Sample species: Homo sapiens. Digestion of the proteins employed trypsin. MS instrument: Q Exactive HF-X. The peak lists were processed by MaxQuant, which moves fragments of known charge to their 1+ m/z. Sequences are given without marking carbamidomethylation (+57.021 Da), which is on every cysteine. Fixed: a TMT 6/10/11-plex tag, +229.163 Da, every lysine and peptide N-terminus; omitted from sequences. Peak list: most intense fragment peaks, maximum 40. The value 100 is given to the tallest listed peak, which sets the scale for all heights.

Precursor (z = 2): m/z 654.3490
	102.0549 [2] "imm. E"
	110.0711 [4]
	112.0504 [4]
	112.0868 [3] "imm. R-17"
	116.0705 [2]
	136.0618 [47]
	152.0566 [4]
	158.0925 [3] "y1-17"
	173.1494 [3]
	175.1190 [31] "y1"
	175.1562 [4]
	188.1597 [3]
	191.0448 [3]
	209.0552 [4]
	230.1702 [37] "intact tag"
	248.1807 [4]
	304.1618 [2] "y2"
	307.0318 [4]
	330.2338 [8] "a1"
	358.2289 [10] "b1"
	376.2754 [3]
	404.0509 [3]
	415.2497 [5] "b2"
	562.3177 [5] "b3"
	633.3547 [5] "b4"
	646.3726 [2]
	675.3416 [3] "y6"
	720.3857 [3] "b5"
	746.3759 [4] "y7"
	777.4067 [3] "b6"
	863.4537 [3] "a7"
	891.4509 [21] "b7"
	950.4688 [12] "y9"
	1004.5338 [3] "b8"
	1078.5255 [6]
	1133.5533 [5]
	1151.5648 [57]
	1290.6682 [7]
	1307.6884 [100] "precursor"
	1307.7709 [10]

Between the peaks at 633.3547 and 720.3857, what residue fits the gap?
The gap comes to 87.0310. The residue that fits is serine (S), residue mass 87.0320.

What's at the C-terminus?
R (arginine).

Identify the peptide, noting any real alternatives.
QGFASGNLER - very high